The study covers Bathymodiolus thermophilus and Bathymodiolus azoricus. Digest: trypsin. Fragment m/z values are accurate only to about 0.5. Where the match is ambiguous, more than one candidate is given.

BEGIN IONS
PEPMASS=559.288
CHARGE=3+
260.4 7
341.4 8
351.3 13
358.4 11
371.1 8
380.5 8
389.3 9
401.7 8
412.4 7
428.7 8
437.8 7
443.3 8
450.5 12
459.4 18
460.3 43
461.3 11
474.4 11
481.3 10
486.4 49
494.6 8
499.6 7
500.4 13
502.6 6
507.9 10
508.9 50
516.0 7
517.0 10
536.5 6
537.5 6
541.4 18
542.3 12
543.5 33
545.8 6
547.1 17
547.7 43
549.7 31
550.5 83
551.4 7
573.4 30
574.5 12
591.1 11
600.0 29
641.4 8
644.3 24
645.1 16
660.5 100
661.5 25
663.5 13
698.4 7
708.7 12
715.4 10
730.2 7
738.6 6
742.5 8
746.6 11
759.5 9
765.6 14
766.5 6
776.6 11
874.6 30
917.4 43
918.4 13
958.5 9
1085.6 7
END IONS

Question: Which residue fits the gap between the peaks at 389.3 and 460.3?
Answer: Taking the difference yields 71.0, in agreement with alanine (A), residue mass 71.0.

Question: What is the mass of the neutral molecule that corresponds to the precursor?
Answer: 1674.842 Da, calculated as (m/z − 1.00728) × 3.

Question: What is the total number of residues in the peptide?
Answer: The peptide has 16 residues.

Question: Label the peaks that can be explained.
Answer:
| m/z | ion |
|---|---|
| 260.4 | y2 |
| 358.4 | b7++ |
| 380.5 | y7++ |
| 389.3 | y3 |
| 401.7 | b8++ |
| 428.7 | y8-H2O++ |
| 437.8 | y8++ |
| 443.3 | b4 |
| 459.4 | b9++ |
| 460.3 | y4 |
| 461.3 | y4 iso1 |
| 481.3 | y9++ |
| 507.9 | y10-H2O++ |
| 508.9 | b10++ |
| 517.0 | y10++ |
| 543.5 | b11-H2O++ |
| 573.4 | y5 |
| 574.5 | y5 iso1 |
| 600.0 | b12-H2O++ |
| 644.3 | b6 or b13++ |
| 660.5 | y6 |
| 661.5 | y6 iso1 |
| 698.4 | b7-NH3 |
| 715.4 | b7 |
| 738.6 | y14++ |
| 759.5 | y7 |
| 765.6 | b15++ |
| 874.6 | y8 |
| 917.4 | b9 |
| 918.4 | b9 iso1 |
| 1085.6 | b11-H2O |

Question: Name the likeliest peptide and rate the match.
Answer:
* VTNQSNASDVSIAEIK [very strong]

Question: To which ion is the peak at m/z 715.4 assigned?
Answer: That's b7 at m/z 715.4, in other words the first 7 residues (VTNQSNA), charge 1+.